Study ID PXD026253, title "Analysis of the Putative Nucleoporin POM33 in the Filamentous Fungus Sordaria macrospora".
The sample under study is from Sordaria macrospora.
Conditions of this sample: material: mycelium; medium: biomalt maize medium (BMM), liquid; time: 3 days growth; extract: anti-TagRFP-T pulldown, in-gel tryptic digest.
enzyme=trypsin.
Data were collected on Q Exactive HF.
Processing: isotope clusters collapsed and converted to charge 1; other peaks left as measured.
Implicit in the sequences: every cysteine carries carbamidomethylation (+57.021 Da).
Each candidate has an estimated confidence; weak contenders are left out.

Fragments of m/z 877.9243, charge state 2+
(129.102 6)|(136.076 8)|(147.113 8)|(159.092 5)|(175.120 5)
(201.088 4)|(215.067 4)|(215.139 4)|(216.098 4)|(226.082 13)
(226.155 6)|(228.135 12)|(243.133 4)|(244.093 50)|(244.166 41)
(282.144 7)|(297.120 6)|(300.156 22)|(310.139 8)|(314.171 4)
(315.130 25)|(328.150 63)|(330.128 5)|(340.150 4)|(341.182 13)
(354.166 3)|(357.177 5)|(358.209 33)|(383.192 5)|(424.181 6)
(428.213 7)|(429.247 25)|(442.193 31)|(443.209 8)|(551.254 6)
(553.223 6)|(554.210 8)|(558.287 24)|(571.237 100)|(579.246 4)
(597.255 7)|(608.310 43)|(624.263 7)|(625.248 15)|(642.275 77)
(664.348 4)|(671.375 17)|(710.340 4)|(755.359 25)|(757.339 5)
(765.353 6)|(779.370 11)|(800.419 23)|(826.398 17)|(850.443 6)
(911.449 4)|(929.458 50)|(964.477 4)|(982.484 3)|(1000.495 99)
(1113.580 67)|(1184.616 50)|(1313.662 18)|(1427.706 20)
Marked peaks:
- 147.113: y1+
- 244.166: y2+
- 358.209: y3+
- 429.247: y4+
- 558.287: y5+
- 671.375: y6+
- 800.419: y7+
- 929.458: y8+
- 1000.495: y9+
- 1113.580: y10+
- 1184.616: y11+
- 1313.662: y12+
- 1427.706: y13+
- 215.067: b2+
- 328.150: b3+
- 442.193: b4+
- 571.237: b5+
- 642.275: b6+
- 755.359: b7+
- 826.398: b8+
- 129.102: y1-H2O+
- 226.155: y2-H2O+
- 341.182: y3-NH3+
- 911.449: y8-H2O+
- 982.484: y9-H2O+
- 310.139: b3-H2O+
- 424.181: b4-H2O+
- 553.223: b5-H2O+
- 554.210: b5-NH3+
- 624.263: b6-H2O+
- 625.248: b6-NH3+
- 300.156: a3+
- 201.088: internal EA
- 215.139: internal EL-CO
- 216.098: internal NE-CO
- 226.082: internal NE-H2O
- 228.135: internal LN
- 243.133: internal EL
- 244.093: internal NE
- 297.120: internal NEA-H2O
- 314.171: internal EAL
- 315.130: internal NEA
- 330.128: internal AEE
- 357.177: internal LNE
- 428.213: internal ALNE
Match: [Formyl]-DALNEALAEELEANPK
P(correct): 0.50
Next best: something else (prob. 0.50)
Measured neutral mass: 1753.834 Da